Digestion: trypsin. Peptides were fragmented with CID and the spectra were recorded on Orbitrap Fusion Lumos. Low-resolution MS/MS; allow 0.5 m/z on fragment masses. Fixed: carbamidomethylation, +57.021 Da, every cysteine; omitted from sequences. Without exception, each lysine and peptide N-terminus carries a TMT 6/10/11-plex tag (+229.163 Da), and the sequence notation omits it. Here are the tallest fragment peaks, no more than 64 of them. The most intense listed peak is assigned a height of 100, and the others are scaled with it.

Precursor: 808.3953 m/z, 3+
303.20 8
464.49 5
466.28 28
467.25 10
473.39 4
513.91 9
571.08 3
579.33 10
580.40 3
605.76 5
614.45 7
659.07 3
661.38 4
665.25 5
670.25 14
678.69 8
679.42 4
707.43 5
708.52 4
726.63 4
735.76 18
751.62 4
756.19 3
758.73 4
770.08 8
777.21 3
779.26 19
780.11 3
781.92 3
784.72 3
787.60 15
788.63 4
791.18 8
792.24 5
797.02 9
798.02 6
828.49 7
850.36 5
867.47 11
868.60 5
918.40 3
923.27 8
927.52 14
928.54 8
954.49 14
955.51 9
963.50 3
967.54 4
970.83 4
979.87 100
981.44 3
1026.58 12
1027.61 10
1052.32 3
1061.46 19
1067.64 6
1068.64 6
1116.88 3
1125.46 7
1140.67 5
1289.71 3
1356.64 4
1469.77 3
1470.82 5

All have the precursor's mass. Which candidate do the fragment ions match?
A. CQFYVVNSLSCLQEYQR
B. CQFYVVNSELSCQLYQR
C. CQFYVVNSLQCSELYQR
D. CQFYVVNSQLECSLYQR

Option: B; peptide: CQFYVVNSELSCQLYQR.

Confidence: 0.99
Explained peaks:
b14^2	979.87
y3	466.28
b11^2	779.26
b15^2	1061.46
b10^2	735.76
b5	927.52
y7	954.49
b6	1026.58
y6	867.47
y4	579.33
y3 M+1	467.25
b6^2	513.91
y7 M+1	955.51
b13^2	923.27
b5 M+1	928.54
y2	303.20
b8^2	614.45
b4	828.49
y8	1067.64
b7	1140.67
y5	707.43
b3	665.25
y6 M+1	868.60
b9	1356.64
b10	1469.77
y4 M+1	580.40